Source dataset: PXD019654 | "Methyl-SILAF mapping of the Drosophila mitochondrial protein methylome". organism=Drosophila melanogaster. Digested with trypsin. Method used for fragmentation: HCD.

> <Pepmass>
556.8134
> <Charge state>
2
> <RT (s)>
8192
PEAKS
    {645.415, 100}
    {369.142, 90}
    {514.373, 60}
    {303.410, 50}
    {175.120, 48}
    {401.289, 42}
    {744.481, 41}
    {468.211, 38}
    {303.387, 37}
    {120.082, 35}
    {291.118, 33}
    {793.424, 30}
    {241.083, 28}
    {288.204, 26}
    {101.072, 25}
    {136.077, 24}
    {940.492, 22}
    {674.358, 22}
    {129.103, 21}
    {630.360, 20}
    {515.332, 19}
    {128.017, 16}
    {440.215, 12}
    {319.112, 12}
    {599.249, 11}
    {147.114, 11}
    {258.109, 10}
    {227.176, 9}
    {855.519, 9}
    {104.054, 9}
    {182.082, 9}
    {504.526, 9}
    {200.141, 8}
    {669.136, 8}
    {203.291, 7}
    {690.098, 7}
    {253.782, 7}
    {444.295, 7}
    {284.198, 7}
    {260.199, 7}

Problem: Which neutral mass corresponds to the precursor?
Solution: With 1.00728 as the proton mass, (m/z − 1.00728) × 2 = 1111.612 Da.

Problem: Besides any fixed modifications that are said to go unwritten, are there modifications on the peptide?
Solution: Yes. Reportable: cyclisation to pyroglutamate on the N-terminus.

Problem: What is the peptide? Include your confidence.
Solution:
1) [Gln->pyro-Glu]-QEQVMLLLR (0.99)

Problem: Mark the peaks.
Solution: 645.415 = y5+, 369.142 = b3+, 514.373 = y4+, 175.120 = y1+, 401.289 = y3+, 744.481 = y6+, 468.211 = b4+, 241.083 = b2+, 288.204 = y2+, 101.072 = immonium Q, 440.215 = a4+, 599.249 = b5+, 258.109 = internal EQ, 227.176 = internal LL, 855.519 = y7-NH3+, 104.054 = immonium M

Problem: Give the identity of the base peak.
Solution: The ion y5+ accounts for m/z 645.415: the last 5 residues (MLLLR), charge 1+.